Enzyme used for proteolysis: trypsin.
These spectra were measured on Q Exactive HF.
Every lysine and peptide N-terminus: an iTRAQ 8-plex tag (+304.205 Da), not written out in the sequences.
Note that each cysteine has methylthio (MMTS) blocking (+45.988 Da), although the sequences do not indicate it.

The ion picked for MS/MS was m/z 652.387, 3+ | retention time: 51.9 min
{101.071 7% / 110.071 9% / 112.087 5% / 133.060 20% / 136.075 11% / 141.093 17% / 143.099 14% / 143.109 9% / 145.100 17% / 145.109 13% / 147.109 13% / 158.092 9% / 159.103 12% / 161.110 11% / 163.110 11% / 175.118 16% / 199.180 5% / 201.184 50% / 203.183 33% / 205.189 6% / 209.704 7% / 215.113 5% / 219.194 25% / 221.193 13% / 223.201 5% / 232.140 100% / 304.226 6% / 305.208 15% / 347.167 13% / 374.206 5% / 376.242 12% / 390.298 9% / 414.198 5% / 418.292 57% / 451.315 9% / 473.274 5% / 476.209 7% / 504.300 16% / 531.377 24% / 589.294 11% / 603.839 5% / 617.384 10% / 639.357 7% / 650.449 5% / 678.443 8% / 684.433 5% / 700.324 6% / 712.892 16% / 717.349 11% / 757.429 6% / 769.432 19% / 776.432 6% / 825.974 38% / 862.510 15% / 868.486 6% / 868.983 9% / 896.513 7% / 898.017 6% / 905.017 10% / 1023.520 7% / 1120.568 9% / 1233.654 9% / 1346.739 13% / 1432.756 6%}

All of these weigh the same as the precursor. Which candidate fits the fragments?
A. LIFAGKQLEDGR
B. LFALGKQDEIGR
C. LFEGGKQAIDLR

Answer: A, LIFAGKQLEDGR. b and y ions matched to peaks: 14 for A, 8 for B and 3 for C.

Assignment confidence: 0.99
Fragment annotation: immonium Q = 101.071 | immonium R-NH3 = 112.087 | y1-NH3 = 158.092 | y1 = 175.118 | y2-NH3 = 215.113 | y2 = 232.140 | y3 = 347.167 | a1 = 390.298 | b1 = 418.292 | y4 = 476.209 | b2 = 531.377 | y5 = 589.294 | y8++ = 603.839 | y9++ = 639.357 | a3 = 650.449 | b3 = 678.443 | y6-NH3 = 700.324 | y10++ = 712.892 | y6 = 717.349 | y11++ = 769.432 | b10++ = 862.510